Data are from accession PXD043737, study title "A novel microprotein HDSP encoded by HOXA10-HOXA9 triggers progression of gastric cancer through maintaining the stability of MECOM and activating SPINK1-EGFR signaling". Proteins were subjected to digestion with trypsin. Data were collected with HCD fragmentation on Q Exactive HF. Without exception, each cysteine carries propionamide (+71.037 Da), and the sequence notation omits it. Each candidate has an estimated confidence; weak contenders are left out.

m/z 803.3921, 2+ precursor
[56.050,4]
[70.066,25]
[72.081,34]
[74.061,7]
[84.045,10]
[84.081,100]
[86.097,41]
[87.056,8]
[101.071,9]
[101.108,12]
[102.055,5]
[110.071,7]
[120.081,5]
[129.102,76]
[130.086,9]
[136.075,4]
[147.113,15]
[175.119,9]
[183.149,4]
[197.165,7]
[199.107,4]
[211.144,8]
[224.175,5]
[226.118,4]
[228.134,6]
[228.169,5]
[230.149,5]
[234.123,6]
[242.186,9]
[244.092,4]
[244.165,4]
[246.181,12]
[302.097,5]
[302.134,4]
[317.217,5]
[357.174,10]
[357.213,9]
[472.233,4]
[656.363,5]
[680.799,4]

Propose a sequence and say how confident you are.
KLDDAIEDCTNAVK
P(correct): 0.99

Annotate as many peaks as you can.
84.081	immonium K-NH3
129.102	y1-H2O
86.097	immonium L/I
72.081	immonium V
147.113	y1
101.108	a1
246.181	y2
84.045	immonium E-H2O
357.213	b3
130.086	y1-NH3
242.186	b2
87.056	immonium N
74.061	immonium T
656.363	b6
224.175	b2-H2O
228.169	y2-H2O
102.055	immonium E
317.217	y3
302.097	internal DDA
680.799	b12++

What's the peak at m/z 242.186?
m/z 242.186 is due to b2, that is, the first 2 residues (KL), charge 1+.